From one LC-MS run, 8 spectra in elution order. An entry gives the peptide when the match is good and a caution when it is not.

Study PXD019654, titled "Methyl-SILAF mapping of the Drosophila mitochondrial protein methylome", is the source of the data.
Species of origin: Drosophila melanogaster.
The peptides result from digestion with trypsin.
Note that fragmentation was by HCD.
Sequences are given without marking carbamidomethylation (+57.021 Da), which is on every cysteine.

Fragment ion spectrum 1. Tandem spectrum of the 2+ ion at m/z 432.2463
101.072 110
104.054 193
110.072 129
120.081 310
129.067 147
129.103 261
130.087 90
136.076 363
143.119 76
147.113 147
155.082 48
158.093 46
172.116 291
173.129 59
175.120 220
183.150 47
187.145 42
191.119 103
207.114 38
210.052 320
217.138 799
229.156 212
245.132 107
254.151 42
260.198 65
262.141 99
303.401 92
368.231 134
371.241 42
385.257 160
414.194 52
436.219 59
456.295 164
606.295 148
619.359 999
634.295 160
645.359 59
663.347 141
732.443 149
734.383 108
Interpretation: MIYAPIR, very likely, 90%
Assignments: y1 +R 175.120, y3 +PI 385.257, y4 +A 456.295, y5 +Y 619.359, y6 +I 732.443, b2 +MI 245.132, y1-NH3 158.093, y3-NH3 368.231, a2 217.138, immonium M 104.054, immonium Y 136.076

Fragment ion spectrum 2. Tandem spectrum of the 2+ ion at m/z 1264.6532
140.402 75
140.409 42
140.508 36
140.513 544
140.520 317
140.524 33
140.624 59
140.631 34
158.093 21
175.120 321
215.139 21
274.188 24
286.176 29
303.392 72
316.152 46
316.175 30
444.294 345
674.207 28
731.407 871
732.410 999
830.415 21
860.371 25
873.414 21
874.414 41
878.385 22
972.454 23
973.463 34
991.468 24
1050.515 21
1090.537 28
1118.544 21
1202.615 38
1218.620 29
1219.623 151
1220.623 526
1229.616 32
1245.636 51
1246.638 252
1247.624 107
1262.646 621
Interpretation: no reliable match

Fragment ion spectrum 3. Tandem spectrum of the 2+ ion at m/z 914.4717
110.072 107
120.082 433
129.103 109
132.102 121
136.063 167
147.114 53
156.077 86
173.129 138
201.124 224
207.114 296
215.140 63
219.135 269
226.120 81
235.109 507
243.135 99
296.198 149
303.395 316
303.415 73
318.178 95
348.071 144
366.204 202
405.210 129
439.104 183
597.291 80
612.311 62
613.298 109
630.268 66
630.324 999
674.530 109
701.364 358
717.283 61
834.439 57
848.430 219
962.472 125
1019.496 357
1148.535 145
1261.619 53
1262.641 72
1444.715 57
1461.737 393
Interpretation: none found

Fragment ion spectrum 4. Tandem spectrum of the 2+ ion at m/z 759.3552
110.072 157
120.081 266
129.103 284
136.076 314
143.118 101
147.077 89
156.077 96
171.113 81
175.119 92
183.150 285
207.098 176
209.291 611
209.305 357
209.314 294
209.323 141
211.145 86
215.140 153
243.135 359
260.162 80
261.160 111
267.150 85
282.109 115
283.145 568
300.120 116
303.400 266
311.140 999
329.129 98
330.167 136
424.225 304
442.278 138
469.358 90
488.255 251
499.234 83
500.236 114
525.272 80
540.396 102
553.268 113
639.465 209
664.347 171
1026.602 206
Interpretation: no confident match

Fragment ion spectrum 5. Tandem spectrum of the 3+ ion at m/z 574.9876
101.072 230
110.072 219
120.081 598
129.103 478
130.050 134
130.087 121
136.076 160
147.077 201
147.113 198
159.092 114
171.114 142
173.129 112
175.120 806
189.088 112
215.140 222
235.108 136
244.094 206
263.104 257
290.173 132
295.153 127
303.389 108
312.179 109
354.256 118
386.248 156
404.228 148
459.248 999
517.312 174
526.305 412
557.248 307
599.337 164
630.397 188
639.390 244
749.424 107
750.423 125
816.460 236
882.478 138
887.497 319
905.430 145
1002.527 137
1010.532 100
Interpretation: unassigned

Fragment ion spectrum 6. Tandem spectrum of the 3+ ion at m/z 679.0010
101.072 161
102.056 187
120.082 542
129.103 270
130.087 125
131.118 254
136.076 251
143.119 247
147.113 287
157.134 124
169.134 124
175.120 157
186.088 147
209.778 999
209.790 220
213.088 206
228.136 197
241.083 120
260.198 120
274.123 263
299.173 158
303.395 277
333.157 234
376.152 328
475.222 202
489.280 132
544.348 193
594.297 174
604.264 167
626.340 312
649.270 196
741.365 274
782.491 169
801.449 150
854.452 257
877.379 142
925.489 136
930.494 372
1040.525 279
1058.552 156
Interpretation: not identified
Part of the spectrum fits: GLFDALDHQSVR (2+), giving y1 175.120, y4 489.280, y5 626.340, y6 741.365, y7 854.452, y8 925.489

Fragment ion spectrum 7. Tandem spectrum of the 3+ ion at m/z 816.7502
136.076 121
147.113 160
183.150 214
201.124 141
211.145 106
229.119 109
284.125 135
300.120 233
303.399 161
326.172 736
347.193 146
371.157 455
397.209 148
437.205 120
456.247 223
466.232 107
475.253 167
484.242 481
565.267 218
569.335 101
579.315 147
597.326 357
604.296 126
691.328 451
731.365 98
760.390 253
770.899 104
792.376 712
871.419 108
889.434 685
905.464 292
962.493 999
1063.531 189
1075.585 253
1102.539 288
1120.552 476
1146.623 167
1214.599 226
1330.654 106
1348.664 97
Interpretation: unassigned

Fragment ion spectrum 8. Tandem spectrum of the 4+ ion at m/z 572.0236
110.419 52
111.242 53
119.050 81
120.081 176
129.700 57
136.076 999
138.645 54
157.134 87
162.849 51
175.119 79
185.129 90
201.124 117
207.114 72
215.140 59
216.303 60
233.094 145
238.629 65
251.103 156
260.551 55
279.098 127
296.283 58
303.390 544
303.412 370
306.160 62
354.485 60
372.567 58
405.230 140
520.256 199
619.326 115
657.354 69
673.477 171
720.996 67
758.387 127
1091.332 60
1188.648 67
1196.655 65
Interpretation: no reliable match